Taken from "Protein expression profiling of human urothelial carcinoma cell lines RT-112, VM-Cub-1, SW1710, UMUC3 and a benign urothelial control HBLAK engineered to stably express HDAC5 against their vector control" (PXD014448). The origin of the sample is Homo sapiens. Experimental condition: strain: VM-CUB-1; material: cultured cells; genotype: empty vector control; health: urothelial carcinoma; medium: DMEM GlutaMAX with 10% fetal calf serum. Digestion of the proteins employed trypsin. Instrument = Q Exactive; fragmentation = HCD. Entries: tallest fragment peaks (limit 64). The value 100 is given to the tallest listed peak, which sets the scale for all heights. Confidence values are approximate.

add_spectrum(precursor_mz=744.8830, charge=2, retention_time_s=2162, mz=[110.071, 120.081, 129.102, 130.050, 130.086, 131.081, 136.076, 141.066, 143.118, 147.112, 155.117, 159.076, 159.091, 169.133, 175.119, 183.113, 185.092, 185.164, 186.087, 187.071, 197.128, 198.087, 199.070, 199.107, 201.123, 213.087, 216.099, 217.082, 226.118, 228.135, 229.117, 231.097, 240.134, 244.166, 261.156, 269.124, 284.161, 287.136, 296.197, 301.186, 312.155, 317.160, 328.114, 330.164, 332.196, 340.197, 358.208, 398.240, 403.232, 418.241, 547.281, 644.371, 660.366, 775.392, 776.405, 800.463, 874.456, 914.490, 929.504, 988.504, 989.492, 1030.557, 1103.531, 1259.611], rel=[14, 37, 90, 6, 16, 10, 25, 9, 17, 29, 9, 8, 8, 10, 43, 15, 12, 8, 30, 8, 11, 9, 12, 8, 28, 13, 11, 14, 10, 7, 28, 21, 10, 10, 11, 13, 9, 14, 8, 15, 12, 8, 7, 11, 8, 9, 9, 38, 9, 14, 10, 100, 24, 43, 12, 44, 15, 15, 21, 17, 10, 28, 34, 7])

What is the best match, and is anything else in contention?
{"LDTETEGVPSTAIR": 0.99}

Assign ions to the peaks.
175.119 is y1; 644.371 is y6; 800.463 is y8; 929.504 is y9; 1030.557 is y10; 229.117 is b2; 330.164 is b3; 312.155 is b3-H2O; 201.123 is a2; 284.161 is internal VPS
Probably co-isolated: AGTGVDNVDLEAATR (2+), giving 287.136 is b4; 418.241 is y4; 547.281 is y5; 660.366 is y6; 775.392 is y7; 988.504 is y9; 1103.531 is y10